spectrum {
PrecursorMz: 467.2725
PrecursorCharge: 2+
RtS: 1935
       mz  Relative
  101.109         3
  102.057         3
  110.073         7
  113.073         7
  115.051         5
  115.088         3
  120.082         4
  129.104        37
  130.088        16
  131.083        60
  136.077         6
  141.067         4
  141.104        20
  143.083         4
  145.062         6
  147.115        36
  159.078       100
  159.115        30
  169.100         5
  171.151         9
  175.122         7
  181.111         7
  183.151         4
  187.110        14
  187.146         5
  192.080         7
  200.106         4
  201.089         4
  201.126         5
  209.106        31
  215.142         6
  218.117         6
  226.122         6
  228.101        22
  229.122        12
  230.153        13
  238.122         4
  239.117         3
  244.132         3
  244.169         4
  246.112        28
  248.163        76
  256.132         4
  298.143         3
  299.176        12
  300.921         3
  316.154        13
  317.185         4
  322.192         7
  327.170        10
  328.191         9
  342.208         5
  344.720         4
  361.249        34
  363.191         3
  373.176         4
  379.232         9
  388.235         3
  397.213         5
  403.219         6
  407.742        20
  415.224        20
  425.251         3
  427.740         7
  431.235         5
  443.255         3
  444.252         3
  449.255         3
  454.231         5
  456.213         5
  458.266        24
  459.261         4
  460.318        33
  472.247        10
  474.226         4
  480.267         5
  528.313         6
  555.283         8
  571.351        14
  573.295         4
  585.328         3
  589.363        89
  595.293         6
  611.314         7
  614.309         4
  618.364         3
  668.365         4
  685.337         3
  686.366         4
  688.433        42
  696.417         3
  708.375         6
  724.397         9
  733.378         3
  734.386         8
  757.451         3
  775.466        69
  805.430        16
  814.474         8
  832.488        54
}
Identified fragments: imm(K) (101.109) | imm(E) (102.057) | y1-18 (129.104) | y1-17 (130.088) | a2 (131.083) | b2-18 (141.067) | int GS (145.062) | y1 (147.115) | b2 (159.078) | int SV-28 (159.115) | int SV-18 (169.100) | int SV (187.110) | int IT-28 (187.146) | int VE-28 (201.126) | int IT (215.142) | a3 (218.117) | int GSV-18 (226.122) | b3-18 (228.101) | int VE (229.122) | y2-18 (230.153) | int GSV (244.132) | b3 (246.112) | y2 (248.163) | int SVE-18 (298.143) | int SVE (316.154) | b4-18 (327.170) | int VEV (328.191) | int EVI (342.208) | y6(2+) (344.720) | y3 (361.249) | int GSVE (373.176) | y7-18(2+) (379.232) | y7(2+) (388.235) | y8-18(2+) (407.742) | int SVEV (415.224) | int EVIT (443.255) | b5-18 (456.213) | precursor-18(2+) (458.266) | y4 (460.318) | b5 (474.226) | b6-18 (555.283) | y5-18 (571.351) | b6 (573.295) | y5 (589.363) | b7-18 (668.365) | y6 (688.433) | y7-18 (757.451) | y7 (775.466) | y8-18 (814.474) | y8 (832.488)
Assignment: TGSVEVITK
Estimated probability: 0.99
Other contenders: none found
Calculated monoisotopic mass: 932.5179 Da
Explained intensity: 76%
Bond coverage: 8 of 8
Precursor neutral mass: 932.530 Da
Order not shown by the fragments: none
Likely co-fragmented peptide: AHITFDTK [z=2] - b2 (209.106) | b3 (322.192) | y3 (363.191) | y5 (611.314) | b6 (685.337) | y6 (724.397)

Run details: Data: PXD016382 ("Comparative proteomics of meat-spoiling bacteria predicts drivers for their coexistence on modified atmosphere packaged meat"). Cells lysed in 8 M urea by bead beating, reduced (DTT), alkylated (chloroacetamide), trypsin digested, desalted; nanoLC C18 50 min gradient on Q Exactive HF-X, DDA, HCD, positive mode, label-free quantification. Sample details: material: bacterial cells; medium: meat simulation medium; time: exponential growth phase. Proteins were proteolysed with trypsin. The spectra come from Q Exactive HF-X, and fragmentation was by HCD.